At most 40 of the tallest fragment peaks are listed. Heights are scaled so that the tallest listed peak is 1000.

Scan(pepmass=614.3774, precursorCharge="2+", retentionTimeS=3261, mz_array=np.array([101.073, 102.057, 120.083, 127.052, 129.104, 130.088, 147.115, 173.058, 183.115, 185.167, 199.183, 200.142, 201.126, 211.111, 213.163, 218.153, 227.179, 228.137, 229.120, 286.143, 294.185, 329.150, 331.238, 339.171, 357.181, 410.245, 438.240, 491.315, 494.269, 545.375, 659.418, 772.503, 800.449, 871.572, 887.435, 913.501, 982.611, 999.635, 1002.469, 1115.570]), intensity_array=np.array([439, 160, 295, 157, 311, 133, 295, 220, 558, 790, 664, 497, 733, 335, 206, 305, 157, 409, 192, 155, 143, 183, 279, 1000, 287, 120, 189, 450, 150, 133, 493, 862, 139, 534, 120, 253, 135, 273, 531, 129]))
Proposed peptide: EVQVLNTLLAK
Certainty: 0.99
Not ruled out: none
Modified residues: none; Elemental formula: C55H98N14O17; Precursor mass error: +13.7 ppm; Explained intensity: 76%; Bonds covered: 8 of 10; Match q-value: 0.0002; Species: Carnobacterium maltaromaticum
Peak assignments: 101.073 immonium Q, 102.057 a1, 129.104 y1-H2O, 130.088 y1-NH3, 147.115 y1, 185.167 VL-CO internal, 199.183 LL-CO internal, 200.142 y2-H2O, 201.126 a2, 211.111 b2-H2O, 213.163 VL internal, 218.153 y2, 227.179 LL internal, 228.137 VQ internal, 229.120 b2, 331.238 y3, 339.171 b3-H2O, 357.181 b3, 438.240 b4-H2O, 491.315 y9-H2O++, 545.375 y5, 659.418 y6, 772.503 y7, 871.572 y8, 982.611 y9-NH3, 999.635 y9

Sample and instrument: Proteolysis was carried out with trypsin. The peptide ions were fragmented by HCD; the mass spectrometer was Q Exactive HF-X.